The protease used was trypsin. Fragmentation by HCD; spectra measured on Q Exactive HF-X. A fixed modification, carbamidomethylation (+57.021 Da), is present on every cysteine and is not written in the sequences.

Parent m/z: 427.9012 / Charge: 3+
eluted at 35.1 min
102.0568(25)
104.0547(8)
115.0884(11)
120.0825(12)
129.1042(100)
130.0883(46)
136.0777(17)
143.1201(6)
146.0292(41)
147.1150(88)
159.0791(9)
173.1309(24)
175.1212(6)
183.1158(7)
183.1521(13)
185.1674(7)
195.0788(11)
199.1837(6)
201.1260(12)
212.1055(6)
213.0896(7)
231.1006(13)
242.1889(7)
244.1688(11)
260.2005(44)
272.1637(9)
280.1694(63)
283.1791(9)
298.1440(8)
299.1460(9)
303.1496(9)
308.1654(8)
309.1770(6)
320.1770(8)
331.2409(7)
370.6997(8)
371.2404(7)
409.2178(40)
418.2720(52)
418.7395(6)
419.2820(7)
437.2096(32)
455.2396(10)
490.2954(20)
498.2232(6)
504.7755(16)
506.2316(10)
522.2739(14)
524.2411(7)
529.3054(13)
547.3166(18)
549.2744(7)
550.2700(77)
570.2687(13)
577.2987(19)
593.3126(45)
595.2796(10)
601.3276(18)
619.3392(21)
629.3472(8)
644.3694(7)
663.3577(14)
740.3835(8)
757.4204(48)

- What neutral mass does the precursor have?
  Result 1280.682 Da; calc: (m/z − 1.00728) × 3.

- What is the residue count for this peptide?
  A total of 10 residues.

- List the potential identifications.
  YRTEIETELK
Confidence in the match: secure, 99%

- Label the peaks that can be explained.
  102.0568: E immonium, 129.1042: y1-H2O, 130.0883: y1-NH3, 136.0777: Y immonium, 147.1150: y1, 242.1889: y2-H2O, 260.2005: y2, 303.1496: b2-NH3, 320.1770: b2, 490.2954: y4, 522.2739: a4, 550.2700: b4, 601.3276: y5-H2O, 619.3392: y5, 663.3577: b5

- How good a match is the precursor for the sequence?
  The computed m/z is 427.8944; the error is therefore +16.0 ppm.